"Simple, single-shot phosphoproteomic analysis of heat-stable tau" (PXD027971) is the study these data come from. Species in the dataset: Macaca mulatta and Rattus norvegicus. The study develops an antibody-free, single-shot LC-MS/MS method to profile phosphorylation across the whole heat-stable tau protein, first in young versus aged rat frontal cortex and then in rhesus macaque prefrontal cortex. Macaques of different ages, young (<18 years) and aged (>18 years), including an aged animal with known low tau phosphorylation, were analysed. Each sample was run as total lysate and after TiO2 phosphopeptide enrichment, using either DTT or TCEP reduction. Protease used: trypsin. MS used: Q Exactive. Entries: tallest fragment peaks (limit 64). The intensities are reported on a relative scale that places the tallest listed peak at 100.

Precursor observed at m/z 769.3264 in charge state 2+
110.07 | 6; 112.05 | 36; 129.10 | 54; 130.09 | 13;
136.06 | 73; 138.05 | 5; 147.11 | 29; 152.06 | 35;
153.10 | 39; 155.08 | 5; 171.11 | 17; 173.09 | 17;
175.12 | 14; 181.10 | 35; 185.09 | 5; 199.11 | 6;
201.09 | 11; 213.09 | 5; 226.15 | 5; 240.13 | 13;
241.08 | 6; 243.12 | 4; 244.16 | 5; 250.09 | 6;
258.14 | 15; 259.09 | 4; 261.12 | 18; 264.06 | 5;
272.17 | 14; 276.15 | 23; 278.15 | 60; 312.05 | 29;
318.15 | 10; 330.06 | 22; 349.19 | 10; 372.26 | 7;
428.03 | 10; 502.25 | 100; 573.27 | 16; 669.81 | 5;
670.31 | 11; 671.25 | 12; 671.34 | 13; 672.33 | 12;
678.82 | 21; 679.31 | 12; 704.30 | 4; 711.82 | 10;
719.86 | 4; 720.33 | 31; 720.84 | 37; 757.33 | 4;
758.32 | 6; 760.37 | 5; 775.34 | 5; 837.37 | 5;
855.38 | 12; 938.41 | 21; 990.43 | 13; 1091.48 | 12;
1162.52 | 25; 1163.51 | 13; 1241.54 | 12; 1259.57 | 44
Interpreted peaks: [(147.11, "y1"), (276.15, "y2"), (502.25, "y4"), (704.30, "y6"), (775.34, "y7"), (990.43, "y9"), (1091.48, "y10"), (1162.52, "y11"), (1259.57, "y12"), (678.82, "y13++"), (129.10, "y1-H2O"), (130.09, "y1-NH3"), (258.14, "y2-H2O"), (757.33, "y7-H2O"), (758.32, "y7-NH3"), (1241.54, "y12-H2O"), (669.81, "y13-H2O++"), (670.31, "y13-NH3++"), (181.10, "b2-H3PO4"), (278.15, "b3-H3PO4"), (349.19, "b4-H3PO4"), (938.41, "b10-H3PO4"), (720.33, "p-H3PO4++"), (155.08, "int AT-H2O"), (173.09, "int AT"), (185.09, "int DP-CO"), (213.09, "int DP"), (241.08, "int EE-H2O"), (259.09, "int EE"), (720.84, "p-H3PO4++ isotope")]
Sequences that fit:
* T(ph)PPATSQASDPEEK (confident)
Modified residues: phosphorylation on T1; Elemental formula: C60H97N16O29P; Error: +2.4 ppm; Matched intensity: 56%; Bond coverage: 10 of 13